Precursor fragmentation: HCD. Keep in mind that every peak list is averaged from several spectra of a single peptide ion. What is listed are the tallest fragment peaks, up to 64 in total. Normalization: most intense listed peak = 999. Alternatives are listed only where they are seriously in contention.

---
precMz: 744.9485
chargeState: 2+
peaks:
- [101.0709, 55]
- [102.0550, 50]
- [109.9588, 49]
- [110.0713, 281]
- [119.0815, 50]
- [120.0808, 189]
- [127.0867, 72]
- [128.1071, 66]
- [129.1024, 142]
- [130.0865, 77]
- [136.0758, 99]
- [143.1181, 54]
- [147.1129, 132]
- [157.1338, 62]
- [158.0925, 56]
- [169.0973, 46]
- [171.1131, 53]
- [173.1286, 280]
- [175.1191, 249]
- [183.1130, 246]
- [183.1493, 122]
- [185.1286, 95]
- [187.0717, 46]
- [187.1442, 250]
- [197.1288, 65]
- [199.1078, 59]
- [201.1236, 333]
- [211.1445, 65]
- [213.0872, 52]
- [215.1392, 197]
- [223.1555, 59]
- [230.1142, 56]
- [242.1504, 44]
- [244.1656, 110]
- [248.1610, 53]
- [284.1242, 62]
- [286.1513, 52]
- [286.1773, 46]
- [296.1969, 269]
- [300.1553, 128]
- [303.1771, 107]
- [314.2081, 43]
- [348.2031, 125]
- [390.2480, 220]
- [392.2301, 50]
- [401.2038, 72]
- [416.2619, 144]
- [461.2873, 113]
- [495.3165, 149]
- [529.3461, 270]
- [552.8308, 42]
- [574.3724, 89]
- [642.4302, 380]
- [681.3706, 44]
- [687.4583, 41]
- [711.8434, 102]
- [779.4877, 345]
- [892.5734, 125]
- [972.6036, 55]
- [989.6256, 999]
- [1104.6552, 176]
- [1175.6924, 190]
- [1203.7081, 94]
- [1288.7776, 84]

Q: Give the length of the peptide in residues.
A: 14 residues in total.

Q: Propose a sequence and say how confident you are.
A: VTLADPLHLILGAR
Probability: 99%
Alternatives: -

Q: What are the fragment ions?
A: 989.63 = y9 | 642.43 = y6 | 779.49 = y7 | 201.12 = b2 | 110.07 = immonium H | 173.13 = a2 | 529.35 = y5 | 296.20 = b3-H2O | 187.14 = internal-TL-CO | 175.12 = y1 | 183.11 = b2-H2O | 390.25 = y7^2+ | 215.14 = internal-TL | 1175.69 = y11 | 1104.66 = y10 | 495.32 = y9^2+ | 416.26 = y4 | 300.16 = internal-LAD | 348.20 = internal-PLH | 892.57 = y8 | 183.15 = internal-PL-CO | 461.29 = internal-PLHL | 303.18 = y3 | 185.13 = internal-LA | 574.37 = internal-PLHLI | 1288.78 = y12 | 401.20 = internal-TLAD | 197.13 = internal-TL-H2O | 211.14 = internal-PL | 157.13 = internal-LA-CO | 284.12 = internal-ADP | 158.09 = y1-NH3 | 972.60 = y9-NH3 | 143.12 = internal-LG-CO | 171.11 = internal-LG | 286.15 = y3-NH3 | 213.09 = internal-DP | 187.07 = internal-AD | 286.18 = internal-TLA | 242.15 = internal-LGA | 314.21 = b3 | 552.83 = y10^2+ | 687.46 = internal-PLHLIL